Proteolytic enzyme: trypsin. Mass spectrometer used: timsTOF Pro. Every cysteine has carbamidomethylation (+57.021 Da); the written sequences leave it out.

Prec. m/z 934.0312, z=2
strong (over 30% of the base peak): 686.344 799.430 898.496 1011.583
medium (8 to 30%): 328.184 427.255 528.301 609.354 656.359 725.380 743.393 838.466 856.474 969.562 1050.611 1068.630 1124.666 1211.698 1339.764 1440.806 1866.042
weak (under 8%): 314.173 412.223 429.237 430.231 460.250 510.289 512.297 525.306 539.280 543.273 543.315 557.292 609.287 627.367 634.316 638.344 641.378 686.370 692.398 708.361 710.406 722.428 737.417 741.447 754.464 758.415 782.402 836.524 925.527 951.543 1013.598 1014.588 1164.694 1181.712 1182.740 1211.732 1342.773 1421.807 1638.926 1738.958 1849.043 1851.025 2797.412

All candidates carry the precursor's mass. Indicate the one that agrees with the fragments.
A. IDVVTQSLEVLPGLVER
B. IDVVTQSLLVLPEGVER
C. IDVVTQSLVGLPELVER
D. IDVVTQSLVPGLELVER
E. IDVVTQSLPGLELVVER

B.

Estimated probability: 99%
Identified fragments:
- y4+, 460.250
- y6+, 686.344
- y7+, 799.430
- y8+, 898.496
- y9+, 1011.583
- y10+, 1124.666
- y11+, 1211.698
- y12+, 1339.764
- y13+, 1440.806
- y15+, 1638.926
- b3+, 328.184
- b4+, 427.255
- b5+, 528.301
- b6+, 656.359
- b7+, 743.393
- b8+, 856.474
- b9+, 969.562
- b10+, 1068.630
- b11+, 1181.712
- y7-NH3+, 782.402
- b5-H2O+, 510.289
- b6-H2O+, 638.344
- b7-H2O+, 725.380
- b8-H2O+, 838.466
- b9-H2O+, 951.543
- b10-H2O+, 1050.611
- b11-NH3+, 1164.694
- parent-NH3++, 925.527
- DVV internal, 314.173
- TQSL internal, 430.231